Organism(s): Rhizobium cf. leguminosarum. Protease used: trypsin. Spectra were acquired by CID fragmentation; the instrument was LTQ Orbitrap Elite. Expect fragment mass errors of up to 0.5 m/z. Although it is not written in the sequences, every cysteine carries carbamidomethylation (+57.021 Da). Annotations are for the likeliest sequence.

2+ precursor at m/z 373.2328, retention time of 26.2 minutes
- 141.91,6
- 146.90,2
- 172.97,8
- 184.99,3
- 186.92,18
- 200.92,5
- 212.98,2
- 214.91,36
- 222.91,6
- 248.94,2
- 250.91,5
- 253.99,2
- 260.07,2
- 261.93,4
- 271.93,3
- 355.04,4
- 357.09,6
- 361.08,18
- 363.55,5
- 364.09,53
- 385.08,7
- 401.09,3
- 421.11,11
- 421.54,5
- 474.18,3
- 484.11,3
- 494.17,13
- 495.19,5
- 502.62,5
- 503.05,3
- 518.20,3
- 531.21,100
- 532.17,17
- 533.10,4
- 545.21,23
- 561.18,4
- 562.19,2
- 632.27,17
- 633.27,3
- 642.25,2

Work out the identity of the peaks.
a2 186.92
b2 214.91
b3-H2O 253.99
y2 261.93
b3 271.93
a4 357.09
y3 361.08
parent-H2O²⁺ 364.09
b4 385.08
y4 474.18
b5 484.11
y5 531.21
y5 M+1 532.17
y6 632.27
y6 M+1 633.27

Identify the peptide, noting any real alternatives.
#1 ITGLVSR: 0.90

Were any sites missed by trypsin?
No missed cleavages.